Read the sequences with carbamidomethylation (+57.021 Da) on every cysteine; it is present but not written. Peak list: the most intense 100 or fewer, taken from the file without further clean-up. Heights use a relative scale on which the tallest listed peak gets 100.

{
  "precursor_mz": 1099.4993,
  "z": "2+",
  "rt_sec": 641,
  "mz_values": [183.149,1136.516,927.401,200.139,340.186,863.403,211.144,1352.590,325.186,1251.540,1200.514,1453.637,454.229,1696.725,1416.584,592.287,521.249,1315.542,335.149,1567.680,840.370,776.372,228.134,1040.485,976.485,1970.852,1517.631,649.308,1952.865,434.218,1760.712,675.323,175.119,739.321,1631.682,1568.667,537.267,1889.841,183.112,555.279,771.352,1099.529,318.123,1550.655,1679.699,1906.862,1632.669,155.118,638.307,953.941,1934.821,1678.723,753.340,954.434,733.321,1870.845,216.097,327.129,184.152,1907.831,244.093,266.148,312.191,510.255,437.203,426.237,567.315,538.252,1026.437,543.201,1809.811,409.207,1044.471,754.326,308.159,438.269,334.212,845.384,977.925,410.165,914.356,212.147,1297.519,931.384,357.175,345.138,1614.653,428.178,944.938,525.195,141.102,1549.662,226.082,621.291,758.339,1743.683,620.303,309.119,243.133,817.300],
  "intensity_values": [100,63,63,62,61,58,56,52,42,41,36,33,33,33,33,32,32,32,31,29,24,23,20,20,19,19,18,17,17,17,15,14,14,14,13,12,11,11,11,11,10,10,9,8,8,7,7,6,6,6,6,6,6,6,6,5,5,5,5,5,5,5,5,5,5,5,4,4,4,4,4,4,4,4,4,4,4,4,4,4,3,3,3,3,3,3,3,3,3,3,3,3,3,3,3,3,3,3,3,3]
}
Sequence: NLPIENTTDCLSTM[Oxidation]ASVCR
How sure: high
Modifications: oxidation on M14
Molecular formula: C87H148N26O34S3
Precursor mass error: +1.2 ppm
Share of listed intensity explained: 69%
Bond coverage: 17 of 18
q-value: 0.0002
Interpreted peaks: y1 175.12; y2 335.15; y3 434.22; y4 521.25; y5 592.29; y6 739.32; y7 840.37; y8 927.40; y9 1040.49; y10 1200.51; y11 1315.54; y12 1416.58; y13 1517.63; y14 1631.68; y15 1760.71; y17 1970.85; b2 228.13; b3 325.19; b4 438.27; b5 567.32; y2-NH3 318.12; y6-CH4SO 675.32; y7-CH4SO 776.37; y8-CH4SO 863.40; y9-CH4SO 976.49; y10-CH4SO 1136.52; y11-CH4SO 1251.54; y12-CH4SO 1352.59; y13-CH4SO 1453.64; y14-CH4SO 1567.68; y14-NH3 1614.65; y15-CH4SO 1696.73; y15-NH3 1743.68; y16-CH4SO 1809.81; y17-CH4SO 1906.86; b3-NH3 308.16; a2 200.14; int(ENT-H2O) 327.13; int(PIE) 340.19; int(ENT) 345.14; int(IEN) 357.18; int(PIEN) 454.23; int(PIENT) 555.28

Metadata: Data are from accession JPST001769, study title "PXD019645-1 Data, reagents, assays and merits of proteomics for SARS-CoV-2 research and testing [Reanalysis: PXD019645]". Proteins were subjected to digestion with trypsin. The mass spectrometer used for acquisition was Orbitrap Fusion Lumos.